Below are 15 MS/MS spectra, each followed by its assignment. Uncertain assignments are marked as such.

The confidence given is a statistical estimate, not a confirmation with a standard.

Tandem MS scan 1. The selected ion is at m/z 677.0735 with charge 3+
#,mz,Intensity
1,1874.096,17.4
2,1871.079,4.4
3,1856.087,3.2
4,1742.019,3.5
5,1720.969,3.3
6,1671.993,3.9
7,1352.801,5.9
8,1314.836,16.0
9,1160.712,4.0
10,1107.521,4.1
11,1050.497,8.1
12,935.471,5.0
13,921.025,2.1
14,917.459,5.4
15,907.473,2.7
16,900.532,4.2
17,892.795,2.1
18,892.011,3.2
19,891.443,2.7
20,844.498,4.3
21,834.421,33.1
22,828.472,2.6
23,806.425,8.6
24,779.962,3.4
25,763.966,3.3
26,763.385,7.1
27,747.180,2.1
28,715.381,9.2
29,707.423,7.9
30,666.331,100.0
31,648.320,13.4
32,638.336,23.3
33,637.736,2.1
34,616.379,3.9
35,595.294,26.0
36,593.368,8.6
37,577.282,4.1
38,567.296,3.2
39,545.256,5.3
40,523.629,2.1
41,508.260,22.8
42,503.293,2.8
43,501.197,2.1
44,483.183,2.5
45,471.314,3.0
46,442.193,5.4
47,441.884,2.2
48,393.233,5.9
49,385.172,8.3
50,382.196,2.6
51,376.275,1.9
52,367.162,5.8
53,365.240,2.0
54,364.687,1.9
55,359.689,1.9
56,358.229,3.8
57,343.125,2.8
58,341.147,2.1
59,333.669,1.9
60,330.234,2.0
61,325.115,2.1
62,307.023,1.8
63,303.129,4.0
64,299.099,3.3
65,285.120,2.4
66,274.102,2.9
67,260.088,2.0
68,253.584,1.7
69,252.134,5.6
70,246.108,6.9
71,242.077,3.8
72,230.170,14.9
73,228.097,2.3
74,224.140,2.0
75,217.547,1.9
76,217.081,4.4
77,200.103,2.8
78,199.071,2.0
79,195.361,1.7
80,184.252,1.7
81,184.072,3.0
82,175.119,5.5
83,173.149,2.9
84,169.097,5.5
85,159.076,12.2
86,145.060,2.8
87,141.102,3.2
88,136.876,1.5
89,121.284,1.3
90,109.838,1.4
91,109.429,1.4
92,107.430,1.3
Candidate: (tmt)-QLEDLK(tmt)VELSQLR (confidence 0.90)
Modifications: a TMT 6/10/11-plex tag on the N-terminus and a TMT 6/10/11-plex tag on K6
Share of listed intensity explained: 17%
Peak labels: {"y1": 175.119, "y4": 503.293, "y5": 616.379, "y7": 844.498, "y9": 1314.836, "y11 2+": 779.962, "y12": 1671.993, "b1": 358.229, "b2": 471.314, "b4": 715.381, "b5": 828.472, "b6 2+": 593.368, "b8 2+": 707.423, "b9 2+": 763.966, "b11": 1742.019, "a1": 330.234, "cleaved tag": 230.170}

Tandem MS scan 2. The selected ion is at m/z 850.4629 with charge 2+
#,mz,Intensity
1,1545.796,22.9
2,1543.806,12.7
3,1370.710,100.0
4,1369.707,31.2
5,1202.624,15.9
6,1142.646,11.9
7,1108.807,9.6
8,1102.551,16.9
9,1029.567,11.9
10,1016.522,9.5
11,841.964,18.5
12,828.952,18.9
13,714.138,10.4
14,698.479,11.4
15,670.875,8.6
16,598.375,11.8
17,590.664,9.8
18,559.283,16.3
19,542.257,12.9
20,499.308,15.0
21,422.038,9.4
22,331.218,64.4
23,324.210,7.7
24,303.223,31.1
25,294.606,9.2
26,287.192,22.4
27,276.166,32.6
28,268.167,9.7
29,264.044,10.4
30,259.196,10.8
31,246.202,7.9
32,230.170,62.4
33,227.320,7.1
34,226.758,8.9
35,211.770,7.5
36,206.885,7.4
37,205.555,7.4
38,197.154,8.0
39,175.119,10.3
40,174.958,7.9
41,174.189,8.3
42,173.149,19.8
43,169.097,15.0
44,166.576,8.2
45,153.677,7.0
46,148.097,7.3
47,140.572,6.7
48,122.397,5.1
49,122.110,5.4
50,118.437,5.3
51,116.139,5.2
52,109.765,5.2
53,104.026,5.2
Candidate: (tmt)-TPAVSNTGALPGETR (confidence 0.90)
Modifications: a TMT 6/10/11-plex tag on the N-terminus
Share of listed intensity explained: 38%
Peak labels: {"y1": 175.119, "y2": 276.166, "y5": 559.283, "y11": 1102.551, "y14": 1369.707, "b1": 331.218, "b3": 499.308, "b4": 598.375, "y5-NH3": 542.257, "a1": 303.223, "PAV internal": 268.167, "cleaved tag": 230.170}

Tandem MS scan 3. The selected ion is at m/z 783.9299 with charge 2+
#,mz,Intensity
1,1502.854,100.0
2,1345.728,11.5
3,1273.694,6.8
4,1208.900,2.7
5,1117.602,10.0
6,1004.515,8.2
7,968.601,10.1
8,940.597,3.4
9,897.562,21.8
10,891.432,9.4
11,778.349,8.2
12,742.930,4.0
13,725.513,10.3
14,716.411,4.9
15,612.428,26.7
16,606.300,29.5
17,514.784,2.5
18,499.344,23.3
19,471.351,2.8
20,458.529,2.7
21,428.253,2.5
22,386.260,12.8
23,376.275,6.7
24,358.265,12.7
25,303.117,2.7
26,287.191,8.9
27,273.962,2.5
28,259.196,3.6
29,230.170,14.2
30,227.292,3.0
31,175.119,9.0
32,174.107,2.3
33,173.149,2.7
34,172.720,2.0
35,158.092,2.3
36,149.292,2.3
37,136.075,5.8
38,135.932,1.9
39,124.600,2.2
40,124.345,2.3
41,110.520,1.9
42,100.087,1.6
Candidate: (tmt)-GVLLLGDAYNM(ox)R (confidence 0.99)
Modifications: a TMT 6/10/11-plex tag on the N-terminus and oxidation on M11
Share of listed intensity explained: 58%
Peak labels: {"y1": 175.119, "b1": 287.191, "b2": 386.260, "b3": 499.344, "b4": 612.428, "b5": 725.513, "b7": 897.562, "b8": 968.601, "y1-NH3": 158.092, "y5-CH4SO": 606.300, "y7-CH4SO": 778.349, "y8-CH4SO": 891.432, "y9-CH4SO": 1004.515, "y10-CH4SO": 1117.602, "a1": 259.196, "a2": 358.265, "a3": 471.351, "a8": 940.597, "imm Y": 136.075, "cleaved tag": 230.170}

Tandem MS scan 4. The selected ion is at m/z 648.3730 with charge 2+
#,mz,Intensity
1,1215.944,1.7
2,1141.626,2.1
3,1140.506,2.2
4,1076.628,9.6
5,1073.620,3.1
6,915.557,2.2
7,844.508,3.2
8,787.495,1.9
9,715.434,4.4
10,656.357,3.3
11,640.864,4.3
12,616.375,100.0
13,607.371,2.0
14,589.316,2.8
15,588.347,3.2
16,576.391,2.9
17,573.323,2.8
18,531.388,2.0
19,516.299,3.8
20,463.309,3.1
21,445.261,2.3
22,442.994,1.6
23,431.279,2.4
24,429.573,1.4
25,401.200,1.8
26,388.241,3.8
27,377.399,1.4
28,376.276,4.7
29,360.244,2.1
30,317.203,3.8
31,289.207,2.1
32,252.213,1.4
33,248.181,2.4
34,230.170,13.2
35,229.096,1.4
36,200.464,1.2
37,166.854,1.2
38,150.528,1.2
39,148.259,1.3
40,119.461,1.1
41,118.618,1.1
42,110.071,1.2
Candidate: (tmt)-SAGAGM(ox)ISK(tmt) (confidence 0.90)
Modifications: a TMT 6/10/11-plex tag on the N-terminus, oxidation on M6 and a TMT 6/10/11-plex tag on K9
Share of listed intensity explained: 70%
Peak labels: {"y1": 376.276, "y2": 463.309, "y3": 576.391, "b1": 317.203, "b2": 388.241, "b3": 445.261, "b4": 516.299, "b5": 573.323, "y7-CH4SO": 844.508, "b6-CH4SO": 656.357, "a1": 289.207, "a2": 360.244, "precursor-CH4SO 2+": 616.375, "cleaved tag": 230.170}

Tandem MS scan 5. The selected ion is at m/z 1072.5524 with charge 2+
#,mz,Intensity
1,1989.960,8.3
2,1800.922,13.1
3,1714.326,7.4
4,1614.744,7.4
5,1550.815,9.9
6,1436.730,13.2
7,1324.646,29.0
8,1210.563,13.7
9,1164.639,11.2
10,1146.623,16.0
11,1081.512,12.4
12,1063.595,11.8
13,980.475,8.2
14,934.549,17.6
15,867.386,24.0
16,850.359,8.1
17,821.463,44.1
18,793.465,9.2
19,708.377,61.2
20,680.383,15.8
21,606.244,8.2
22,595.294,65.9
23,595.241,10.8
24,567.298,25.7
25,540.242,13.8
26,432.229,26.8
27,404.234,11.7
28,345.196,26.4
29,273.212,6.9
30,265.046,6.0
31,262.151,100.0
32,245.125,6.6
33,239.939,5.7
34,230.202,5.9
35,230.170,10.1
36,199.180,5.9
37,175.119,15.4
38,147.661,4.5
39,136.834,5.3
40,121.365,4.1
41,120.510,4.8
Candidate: (tmt)-DSYLILETLPTEYDSR (confidence 0.99)
Modifications: a TMT 6/10/11-plex tag on the N-terminus
Share of listed intensity explained: 81%
Peak labels: {"y1": 175.119, "y2": 262.151, "y4": 540.242, "y7": 867.386, "y8": 980.475, "y9": 1081.512, "y10": 1210.563, "y12": 1436.730, "b1": 345.196, "b2": 432.229, "b3": 595.294, "b4": 708.377, "b5": 821.463, "b6": 934.549, "b7": 1063.595, "b8": 1164.639, "y2-NH3": 245.125, "y7-NH3": 850.359, "b8-H2O": 1146.623, "a2": 404.234, "a3": 567.298, "a4": 680.383, "a5": 793.465, "PTEYD internal": 606.244, "cleaved tag": 230.170}

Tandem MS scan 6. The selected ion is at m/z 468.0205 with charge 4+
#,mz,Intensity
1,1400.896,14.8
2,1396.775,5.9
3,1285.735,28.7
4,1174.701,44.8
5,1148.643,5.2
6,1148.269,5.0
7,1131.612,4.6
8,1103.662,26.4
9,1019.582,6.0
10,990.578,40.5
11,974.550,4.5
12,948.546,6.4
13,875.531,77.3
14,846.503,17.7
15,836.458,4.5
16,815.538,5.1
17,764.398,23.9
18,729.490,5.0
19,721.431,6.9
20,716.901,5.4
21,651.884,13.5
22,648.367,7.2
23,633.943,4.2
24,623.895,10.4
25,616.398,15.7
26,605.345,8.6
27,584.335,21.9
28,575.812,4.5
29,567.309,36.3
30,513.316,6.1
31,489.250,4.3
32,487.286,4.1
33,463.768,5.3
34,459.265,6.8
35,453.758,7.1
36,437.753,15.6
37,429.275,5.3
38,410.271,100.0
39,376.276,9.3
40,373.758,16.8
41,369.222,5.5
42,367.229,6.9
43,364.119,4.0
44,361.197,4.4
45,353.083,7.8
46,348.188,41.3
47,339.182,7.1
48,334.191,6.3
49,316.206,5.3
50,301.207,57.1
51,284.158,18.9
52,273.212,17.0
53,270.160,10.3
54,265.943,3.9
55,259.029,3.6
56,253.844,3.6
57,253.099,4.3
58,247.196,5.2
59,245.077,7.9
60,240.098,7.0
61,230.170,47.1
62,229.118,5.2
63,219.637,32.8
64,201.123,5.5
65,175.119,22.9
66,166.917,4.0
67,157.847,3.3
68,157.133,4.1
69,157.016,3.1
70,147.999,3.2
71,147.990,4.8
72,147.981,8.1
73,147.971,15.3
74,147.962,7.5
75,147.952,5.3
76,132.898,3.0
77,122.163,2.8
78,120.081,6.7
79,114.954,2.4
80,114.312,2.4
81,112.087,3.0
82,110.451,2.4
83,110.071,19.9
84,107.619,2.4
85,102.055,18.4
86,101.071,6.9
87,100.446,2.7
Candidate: (tmt)-AHEQALDELTK(tmt)R (confidence 0.99)
Modifications: a TMT 6/10/11-plex tag on the N-terminus and a TMT 6/10/11-plex tag on K11
Share of listed intensity explained: 59%
Peak labels: {"y1": 175.119, "y4 2+": 373.758, "y6": 990.578, "y7": 1103.662, "y8": 1174.701, "y9 2+": 651.884, "b1": 301.207, "b2 2+": 219.637, "b3": 567.309, "b3 2+": 284.158, "b4 2+": 348.188, "y3-NH3": 616.398, "y4-NH3": 729.490, "y5-H2O 2+": 429.275, "y9-NH3": 1285.735, "b4-H2O 2+": 339.182, "b7-NH3 2+": 489.250, "a1": 273.212, "a2": 410.271, "precursor-NH3 4+": 463.768, "LD-CO internal": 201.123, "LD internal": 229.118, "DE internal": 245.077, "imm Q": 101.071, "imm E": 102.055, "imm H": 110.071, "imm R-NH3": 112.087, "cleaved tag": 230.170}

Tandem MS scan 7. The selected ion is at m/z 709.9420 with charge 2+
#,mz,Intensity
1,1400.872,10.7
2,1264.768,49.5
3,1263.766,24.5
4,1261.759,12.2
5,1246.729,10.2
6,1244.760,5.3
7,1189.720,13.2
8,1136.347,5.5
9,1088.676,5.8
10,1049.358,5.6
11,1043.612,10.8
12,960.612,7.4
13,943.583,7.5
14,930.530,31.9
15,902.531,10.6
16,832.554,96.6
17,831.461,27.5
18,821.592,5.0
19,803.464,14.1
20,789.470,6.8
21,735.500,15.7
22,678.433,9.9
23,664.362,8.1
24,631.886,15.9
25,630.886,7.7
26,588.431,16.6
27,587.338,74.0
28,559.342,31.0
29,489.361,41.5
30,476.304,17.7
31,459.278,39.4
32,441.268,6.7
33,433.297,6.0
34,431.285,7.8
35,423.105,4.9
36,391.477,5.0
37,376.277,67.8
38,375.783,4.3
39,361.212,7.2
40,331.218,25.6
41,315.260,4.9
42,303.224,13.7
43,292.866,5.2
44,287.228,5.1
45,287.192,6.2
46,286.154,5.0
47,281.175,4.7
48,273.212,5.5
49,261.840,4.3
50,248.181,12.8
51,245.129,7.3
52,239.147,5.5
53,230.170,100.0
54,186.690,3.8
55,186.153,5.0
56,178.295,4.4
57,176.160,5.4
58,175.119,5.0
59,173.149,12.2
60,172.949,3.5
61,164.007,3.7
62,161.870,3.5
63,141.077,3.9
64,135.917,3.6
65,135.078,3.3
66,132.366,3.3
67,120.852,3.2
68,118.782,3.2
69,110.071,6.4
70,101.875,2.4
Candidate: (tmt)-TQQPFVLK(tmt) (confidence 0.99)
Modifications: a TMT 6/10/11-plex tag on the N-terminus and a TMT 6/10/11-plex tag on K8
Share of listed intensity explained: 64%
Peak labels: {"y1": 376.277, "y2": 489.361, "y3": 588.431, "y4": 735.500, "y5": 832.554, "y6": 960.612, "y7": 1088.676, "b1": 331.218, "b2": 459.278, "b3": 587.338, "b5": 831.461, "b6": 930.530, "b7": 1043.612, "y6-NH3": 943.583, "b2-H2O": 441.268, "a1": 303.224, "a2": 431.285, "a3": 559.342, "a5": 803.464, "a6": 902.531, "PF internal": 245.129, "cleaved tag": 230.170}

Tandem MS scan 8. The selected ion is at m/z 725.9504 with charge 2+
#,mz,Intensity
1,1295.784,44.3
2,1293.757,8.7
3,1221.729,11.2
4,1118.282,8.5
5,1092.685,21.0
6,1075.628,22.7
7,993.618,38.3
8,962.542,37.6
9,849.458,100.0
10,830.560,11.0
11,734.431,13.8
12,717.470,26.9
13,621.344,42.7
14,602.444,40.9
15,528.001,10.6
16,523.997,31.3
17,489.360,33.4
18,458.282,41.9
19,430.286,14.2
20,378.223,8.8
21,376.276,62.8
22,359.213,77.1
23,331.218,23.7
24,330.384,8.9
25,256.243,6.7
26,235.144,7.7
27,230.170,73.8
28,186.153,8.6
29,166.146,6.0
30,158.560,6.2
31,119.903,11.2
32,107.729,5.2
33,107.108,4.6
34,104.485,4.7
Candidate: (tmt)-EVYLDLLK(tmt) (confidence 0.99)
Modifications: a TMT 6/10/11-plex tag on the N-terminus and a TMT 6/10/11-plex tag on K8
Share of listed intensity explained: 78%
Peak labels: {"y1": 376.276, "y2": 489.360, "y3": 602.444, "y4": 717.470, "y5": 830.560, "y6": 993.618, "y7": 1092.685, "b1": 359.213, "b2": 458.282, "b3": 621.344, "b4": 734.431, "b5": 849.458, "b6": 962.542, "b7": 1075.628, "a1": 331.218, "a2": 430.286, "cleaved tag": 230.170}

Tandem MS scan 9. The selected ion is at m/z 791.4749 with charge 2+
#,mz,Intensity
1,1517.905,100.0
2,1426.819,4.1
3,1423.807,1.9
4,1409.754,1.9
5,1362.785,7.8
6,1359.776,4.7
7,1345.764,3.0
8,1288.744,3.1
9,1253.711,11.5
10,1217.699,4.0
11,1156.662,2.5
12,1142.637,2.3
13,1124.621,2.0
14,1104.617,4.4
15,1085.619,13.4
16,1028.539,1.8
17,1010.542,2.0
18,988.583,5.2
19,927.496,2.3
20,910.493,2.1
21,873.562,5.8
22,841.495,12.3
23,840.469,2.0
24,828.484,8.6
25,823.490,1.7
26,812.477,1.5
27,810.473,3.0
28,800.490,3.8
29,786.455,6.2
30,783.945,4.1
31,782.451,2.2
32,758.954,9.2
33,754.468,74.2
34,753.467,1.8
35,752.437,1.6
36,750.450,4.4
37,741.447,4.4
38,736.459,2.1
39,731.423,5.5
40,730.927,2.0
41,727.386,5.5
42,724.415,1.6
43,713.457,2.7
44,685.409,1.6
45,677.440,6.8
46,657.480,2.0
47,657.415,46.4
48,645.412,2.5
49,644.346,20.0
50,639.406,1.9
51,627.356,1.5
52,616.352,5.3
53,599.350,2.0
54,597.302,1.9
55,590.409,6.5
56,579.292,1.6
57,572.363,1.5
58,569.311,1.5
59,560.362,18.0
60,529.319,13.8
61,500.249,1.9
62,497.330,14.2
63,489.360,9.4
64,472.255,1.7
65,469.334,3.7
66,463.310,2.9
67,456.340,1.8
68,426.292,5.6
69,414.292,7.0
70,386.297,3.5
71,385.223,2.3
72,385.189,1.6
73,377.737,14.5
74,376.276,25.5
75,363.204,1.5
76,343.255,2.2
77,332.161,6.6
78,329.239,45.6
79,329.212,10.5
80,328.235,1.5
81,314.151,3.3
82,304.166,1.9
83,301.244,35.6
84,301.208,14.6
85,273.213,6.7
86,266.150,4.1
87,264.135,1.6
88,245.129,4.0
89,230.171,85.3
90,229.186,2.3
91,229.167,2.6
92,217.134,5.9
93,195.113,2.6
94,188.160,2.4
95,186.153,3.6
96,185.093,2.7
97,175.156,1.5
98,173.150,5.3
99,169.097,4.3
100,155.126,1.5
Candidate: (tmt)-VPAPFSPPPSK(tmt) (confidence 0.99)
Modifications: a TMT 6/10/11-plex tag on the N-terminus and a TMT 6/10/11-plex tag on K11
Share of listed intensity explained: 57%
Peak labels: {"y1": 376.276, "y2": 463.310, "y3": 560.362, "y4": 657.415, "y5": 754.468, "y5 2+": 377.737, "y6": 841.495, "y8": 1085.619, "y9": 1156.662, "y10": 1253.711, "y10 2+": 627.356, "b1": 329.239, "b2": 426.292, "b3": 497.330, "b5": 741.447, "b6": 828.484, "y4-H2O": 639.406, "y5-H2O": 736.459, "y6-H2O": 823.490, "b6-H2O": 810.473, "a1": 301.244, "a3": 469.334, "a5": 713.457, "a6": 800.490, "PA internal": 169.097, "SP internal": 185.093, "PP internal": 195.113, "PF-CO internal": 217.134, "PF internal": 245.129, "PAP internal": 266.150, "PFS-H2O internal": 314.151, "PFS internal": 332.161, "PAPFS internal": 500.249, "PAPFSP internal": 597.302, "cleaved tag": 230.171}

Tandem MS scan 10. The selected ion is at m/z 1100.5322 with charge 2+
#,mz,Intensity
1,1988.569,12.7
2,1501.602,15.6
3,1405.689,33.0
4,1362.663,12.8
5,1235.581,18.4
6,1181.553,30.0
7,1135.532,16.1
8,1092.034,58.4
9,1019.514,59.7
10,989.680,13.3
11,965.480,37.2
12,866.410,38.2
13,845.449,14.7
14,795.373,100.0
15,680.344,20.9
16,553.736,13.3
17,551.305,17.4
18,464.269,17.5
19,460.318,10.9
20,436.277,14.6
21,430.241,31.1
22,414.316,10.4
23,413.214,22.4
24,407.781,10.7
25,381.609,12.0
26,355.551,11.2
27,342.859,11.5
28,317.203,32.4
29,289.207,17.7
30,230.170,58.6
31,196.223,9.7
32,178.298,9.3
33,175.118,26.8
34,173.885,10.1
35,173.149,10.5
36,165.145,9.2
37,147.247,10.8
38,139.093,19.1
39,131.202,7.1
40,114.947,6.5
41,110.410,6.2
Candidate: (tmt)-SFSEDAVTDSSGSGTLPSAR (confidence 0.99)
Modifications: a TMT 6/10/11-plex tag on the N-terminus
Share of listed intensity explained: 66%
Peak labels: {"y1": 175.118, "y4": 430.241, "y9": 845.449, "y11": 1019.514, "y13": 1235.581, "y15": 1405.689, "b1": 317.203, "b2": 464.269, "b3": 551.305, "b4": 680.344, "b5": 795.373, "b6": 866.410, "b7": 965.480, "b9": 1181.553, "y4-NH3": 413.214, "a1": 289.207, "a2": 436.277, "cleaved tag": 230.170}

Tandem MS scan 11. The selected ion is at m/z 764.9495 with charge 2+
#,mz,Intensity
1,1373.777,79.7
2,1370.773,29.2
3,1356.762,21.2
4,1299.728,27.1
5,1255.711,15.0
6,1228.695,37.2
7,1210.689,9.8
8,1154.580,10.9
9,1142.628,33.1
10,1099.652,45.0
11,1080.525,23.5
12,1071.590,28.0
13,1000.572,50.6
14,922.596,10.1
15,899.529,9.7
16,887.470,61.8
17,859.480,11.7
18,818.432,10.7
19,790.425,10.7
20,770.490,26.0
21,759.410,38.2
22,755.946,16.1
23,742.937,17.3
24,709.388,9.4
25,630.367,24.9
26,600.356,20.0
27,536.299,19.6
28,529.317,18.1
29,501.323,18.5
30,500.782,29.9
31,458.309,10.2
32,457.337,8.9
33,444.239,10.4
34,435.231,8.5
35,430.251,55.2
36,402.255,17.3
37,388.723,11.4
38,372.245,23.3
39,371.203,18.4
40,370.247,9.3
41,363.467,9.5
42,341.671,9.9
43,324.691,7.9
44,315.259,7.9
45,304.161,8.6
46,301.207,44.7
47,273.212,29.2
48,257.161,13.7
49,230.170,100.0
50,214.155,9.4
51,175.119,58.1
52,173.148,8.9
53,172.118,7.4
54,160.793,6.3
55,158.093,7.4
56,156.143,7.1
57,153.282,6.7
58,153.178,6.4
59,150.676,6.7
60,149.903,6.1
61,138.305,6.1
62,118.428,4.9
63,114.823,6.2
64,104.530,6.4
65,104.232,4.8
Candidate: (tmt)-AEVTEQLAALVR (confidence 0.99)
Modifications: a TMT 6/10/11-plex tag on the N-terminus
Share of listed intensity explained: 59%
Peak labels: {"y1": 175.119, "y4": 458.309, "y7": 770.490, "y8": 899.529, "y9": 1000.572, "y10": 1099.652, "y11": 1228.695, "b1": 301.207, "b2": 430.251, "b3": 529.317, "b4": 630.367, "b5": 759.410, "b6": 887.470, "b8": 1071.590, "b9": 1142.628, "b10": 1255.711, "y1-NH3": 158.093, "y2-NH3": 257.161, "y3-NH3": 370.247, "y11-H2O": 1210.689, "a1": 273.212, "a2": 402.255, "a3": 501.323, "a6": 859.480, "precursor-H2O 2+": 755.946, "cleaved tag": 230.170}

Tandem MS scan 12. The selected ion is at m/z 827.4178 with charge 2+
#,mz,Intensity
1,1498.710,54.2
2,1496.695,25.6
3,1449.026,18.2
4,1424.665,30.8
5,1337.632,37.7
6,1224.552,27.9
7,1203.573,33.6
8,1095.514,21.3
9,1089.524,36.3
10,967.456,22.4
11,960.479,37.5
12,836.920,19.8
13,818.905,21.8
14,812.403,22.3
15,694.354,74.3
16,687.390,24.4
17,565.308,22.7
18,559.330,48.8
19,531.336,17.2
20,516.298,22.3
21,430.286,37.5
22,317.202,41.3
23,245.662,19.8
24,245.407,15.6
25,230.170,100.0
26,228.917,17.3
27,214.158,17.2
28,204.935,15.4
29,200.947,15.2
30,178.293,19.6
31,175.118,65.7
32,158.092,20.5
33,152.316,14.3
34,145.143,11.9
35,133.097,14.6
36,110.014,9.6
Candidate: (tmt)-SLEQGTDENIYR (confidence 0.99)
Modifications: a TMT 6/10/11-plex tag on the N-terminus
Share of listed intensity explained: 66%
Peak labels: {"y1": 175.118, "y4": 565.308, "y5": 694.354, "y8": 967.456, "y9": 1095.514, "y10": 1224.552, "y11": 1337.632, "b1": 317.202, "b2": 430.286, "b3": 559.330, "b4": 687.390, "b7": 960.479, "b8": 1089.524, "b9": 1203.573, "y1-NH3": 158.092, "a3": 531.336, "precursor-NH3 2+": 818.905, "cleaved tag": 230.170}

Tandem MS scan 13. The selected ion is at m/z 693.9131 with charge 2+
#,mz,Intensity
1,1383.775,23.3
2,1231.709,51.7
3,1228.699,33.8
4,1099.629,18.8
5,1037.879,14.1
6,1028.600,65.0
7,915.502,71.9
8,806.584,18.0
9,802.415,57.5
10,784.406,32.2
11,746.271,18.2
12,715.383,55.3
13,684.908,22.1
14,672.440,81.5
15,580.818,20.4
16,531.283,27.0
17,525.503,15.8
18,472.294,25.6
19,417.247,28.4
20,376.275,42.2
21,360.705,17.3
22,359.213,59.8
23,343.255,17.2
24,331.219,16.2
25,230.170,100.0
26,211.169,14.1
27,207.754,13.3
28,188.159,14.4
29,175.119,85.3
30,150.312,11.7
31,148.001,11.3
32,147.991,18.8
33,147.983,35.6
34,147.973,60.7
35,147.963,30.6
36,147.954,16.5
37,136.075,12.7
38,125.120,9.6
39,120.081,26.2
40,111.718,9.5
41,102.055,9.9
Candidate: (tmt)-ELQDSILALR (confidence 0.99)
Modifications: a TMT 6/10/11-plex tag on the N-terminus
Share of listed intensity explained: 48%
Peak labels: {"y1": 175.119, "y6": 672.440, "b1": 359.213, "b2": 472.294, "b4": 715.383, "b5": 802.415, "b6": 915.502, "b8": 1099.629, "b5-H2O": 784.406, "a1": 331.219, "precursor-H2O 2+": 684.908, "imm E": 102.055, "cleaved tag": 230.170}

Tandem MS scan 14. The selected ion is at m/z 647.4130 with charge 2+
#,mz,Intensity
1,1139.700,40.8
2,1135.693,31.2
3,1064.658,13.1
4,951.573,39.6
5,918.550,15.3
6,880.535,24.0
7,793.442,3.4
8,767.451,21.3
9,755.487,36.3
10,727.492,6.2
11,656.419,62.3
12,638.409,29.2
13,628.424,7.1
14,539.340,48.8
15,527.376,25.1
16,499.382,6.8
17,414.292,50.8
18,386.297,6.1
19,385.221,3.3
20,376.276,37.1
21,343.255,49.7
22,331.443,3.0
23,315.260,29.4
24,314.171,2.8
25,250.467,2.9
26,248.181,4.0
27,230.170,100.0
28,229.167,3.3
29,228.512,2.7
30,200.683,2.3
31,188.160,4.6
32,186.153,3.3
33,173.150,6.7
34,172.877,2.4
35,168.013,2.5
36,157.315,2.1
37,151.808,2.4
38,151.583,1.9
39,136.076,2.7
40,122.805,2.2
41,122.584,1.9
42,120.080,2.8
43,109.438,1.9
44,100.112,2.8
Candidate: (tmt)-LAIEVYK(tmt) (confidence 0.55) or (tmt)-ALIEVYK(tmt) (confidence 0.20) or anything else (confidence 0.25)
The order of two neighbouring residues is in doubt.
Peak labels, assuming the first: {"y1": 376.276, "y2": 539.340, "y3": 638.409, "y4": 767.451, "y5": 880.535, "y6": 951.573, "b1": 343.255, "b2": 414.292, "b3": 527.376, "b4": 656.419, "b5": 755.487, "b6": 918.550, "a1": 315.260, "a2": 386.297, "a3": 499.382, "a4": 628.424, "a5": 727.492, "AIE internal": 314.171, "imm Y": 136.076, "cleaved tag": 230.170}

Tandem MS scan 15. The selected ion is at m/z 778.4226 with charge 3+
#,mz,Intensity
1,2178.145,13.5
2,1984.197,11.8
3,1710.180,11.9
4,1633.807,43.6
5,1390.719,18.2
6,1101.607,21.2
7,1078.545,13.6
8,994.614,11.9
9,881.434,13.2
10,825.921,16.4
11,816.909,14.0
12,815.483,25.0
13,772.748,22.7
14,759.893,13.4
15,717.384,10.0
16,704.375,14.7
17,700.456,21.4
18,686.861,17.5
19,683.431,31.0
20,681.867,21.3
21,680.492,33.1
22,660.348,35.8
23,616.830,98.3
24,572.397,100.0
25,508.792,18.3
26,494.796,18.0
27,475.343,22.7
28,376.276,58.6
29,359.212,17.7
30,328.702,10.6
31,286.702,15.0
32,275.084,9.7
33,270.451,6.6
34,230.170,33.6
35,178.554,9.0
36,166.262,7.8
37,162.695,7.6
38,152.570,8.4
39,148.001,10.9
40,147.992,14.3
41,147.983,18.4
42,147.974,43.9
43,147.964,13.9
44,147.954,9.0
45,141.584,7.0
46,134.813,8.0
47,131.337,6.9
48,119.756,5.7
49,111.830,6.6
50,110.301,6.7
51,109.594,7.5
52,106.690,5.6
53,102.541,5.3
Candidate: (tmt)-EK(tmt)GNETDSAQDQPVK(tmt) (confidence 0.99)
Modifications: a TMT 6/10/11-plex tag on the N-terminus, a TMT 6/10/11-plex tag on K2 and a TMT 6/10/11-plex tag on K15
Share of listed intensity explained: 60%
Peak labels: {"y1": 376.276, "y2": 475.343, "y3": 572.397, "y3 2+": 286.702, "y4": 700.456, "y5": 815.483, "y8": 1101.607, "b1": 359.212, "b5 2+": 508.792, "b7 2+": 616.830, "b8 2+": 660.348, "b9": 1390.719, "b10 2+": 759.893, "b11": 1633.807, "b12 2+": 881.434, "y4-NH3": 683.431, "b9-H2O 2+": 686.861, "precursor-NH3 3+": 772.748, "cleaved tag": 230.170}

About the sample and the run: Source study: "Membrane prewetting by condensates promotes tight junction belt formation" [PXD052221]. Sample organism: Canis lupus familiaris. The enzyme used for digestion was trypsin. For these measurements the instrument was Orbitrap Fusion Lumos.